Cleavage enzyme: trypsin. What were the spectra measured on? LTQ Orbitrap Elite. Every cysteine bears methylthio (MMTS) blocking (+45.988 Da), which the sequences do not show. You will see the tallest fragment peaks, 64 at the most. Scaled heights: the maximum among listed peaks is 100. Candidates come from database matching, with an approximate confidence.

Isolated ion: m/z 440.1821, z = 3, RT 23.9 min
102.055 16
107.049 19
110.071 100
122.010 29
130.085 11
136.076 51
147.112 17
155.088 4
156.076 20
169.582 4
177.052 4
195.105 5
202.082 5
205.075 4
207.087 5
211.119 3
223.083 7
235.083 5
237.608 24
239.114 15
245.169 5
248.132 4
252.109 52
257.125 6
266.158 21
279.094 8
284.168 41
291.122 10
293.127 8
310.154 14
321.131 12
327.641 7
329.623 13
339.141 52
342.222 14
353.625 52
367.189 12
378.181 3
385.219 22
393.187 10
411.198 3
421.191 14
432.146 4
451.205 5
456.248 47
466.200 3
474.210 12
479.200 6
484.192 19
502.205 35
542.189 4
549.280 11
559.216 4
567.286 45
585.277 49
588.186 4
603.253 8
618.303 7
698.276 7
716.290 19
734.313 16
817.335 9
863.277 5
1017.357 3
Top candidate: HNSYTCE[Dehydrated]ATHK
Chance of being right: 90%
Alternative assignments: none in contention
Error: +1.1 ppm; Bond coverage: 9 of 10; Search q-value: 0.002; Observed mass: 1317.524 Da; Stretches of unproven order: H1-N2
Peak identities: y1 +K 147.112, y2 +H 284.168, y3 +T 385.219, y4 +A 456.248, y5 +E[Dehydrated] 567.286, y6 +C 716.290, y7 +T 817.335, b2 +HN 252.109, b3 +S 339.141, b4 +Y 502.205, b5 +T 603.253, b7 +CE[Dehydrated] 863.277, b7 2+ 432.146, y1-NH3 130.085, y5-H2O 549.280, y6-H2O 698.276, b2-NH3 235.083, b3-H2O 321.131, b4-H2O 484.192, b5-H2O 2+ 293.127, b9-H2O 1017.357, a4 474.210, int(NS) 202.082, int(TH-CO) 211.119, int(TH) 239.114, imm. H 110.071, imm. Y 136.076